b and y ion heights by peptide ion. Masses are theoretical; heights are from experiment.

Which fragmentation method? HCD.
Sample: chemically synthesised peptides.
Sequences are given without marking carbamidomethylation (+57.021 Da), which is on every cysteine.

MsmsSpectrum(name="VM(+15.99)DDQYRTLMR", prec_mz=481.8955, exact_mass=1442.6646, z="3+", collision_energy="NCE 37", mz_values=[175.119, 247.111, 306.159, 338.700, 362.138, 419.243, 420.231, 477.165, 484.261, 520.291, 541.774, 599.288, 672.805], intensity_values=[58, 8, 15, 6, 2, 12, 16, 1, 100, 27, 82, 75, 18], label=["y1", "b2", "y2", "y5^2+", "b3", "y3", "y6^2+", "b4", "y7^2+", "y4", "y8^2+", "y9^2+", "y10^2+"])

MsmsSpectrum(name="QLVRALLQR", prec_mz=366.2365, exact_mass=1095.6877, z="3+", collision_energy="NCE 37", mz_values=[175.119, 242.150, 303.178, 341.224, 378.746, 416.262, 428.280, 484.822, 529.346, 600.383, 681.441, 794.525], intensity_values=[100, 9, 26, 2, 11, 31, 26, 8, 10, 22, 3, 2], label=["y1", "b2", "y2", "b6^2+", "y6^2+", "y3", "y7^2+", "y8^2+", "y4", "y5", "b6", "b7"])

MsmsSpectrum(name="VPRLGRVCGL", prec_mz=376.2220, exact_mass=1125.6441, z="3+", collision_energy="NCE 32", mz_values=[132.102, 189.123, 197.128, 340.222, 349.154, 389.756, 465.769, 469.771, 498.282, 514.295, 661.345, 679.436, 774.429], intensity_values=[10, 4, 1, 9, 3, 2, 3, 4, 8, 100, 5, 1, 12], label=["y1", "y2", "b2", "b6^2+", "y3", "b7^2+", "y8^2+", "b8^2+", "b9^2+", "y9^2+", "y6", "b6", "y7"])

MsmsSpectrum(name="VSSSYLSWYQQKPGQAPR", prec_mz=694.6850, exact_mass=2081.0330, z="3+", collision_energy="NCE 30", mz_values=[175.119, 187.108, 272.172, 343.209, 505.281, 586.812, 625.342, 637.319, 679.852, 723.368, 779.910, 861.442, 881.495, 904.958, 948.474, 991.990, 1009.554, 1172.617], intensity_values=[23, 45, 16, 6, 14, 23, 96, 6, 35, 100, 68, 43, 15, 34, 67, 44, 17, 10], label=["y1", "b2", "y2", "y3", "y9^2+", "y10^2+", "y6", "b6", "y11^2+", "y12^2+", "y13^2+", "y14^2+", "y8", "y15^2+", "y16^2+", "y17^2+", "y9", "y10"])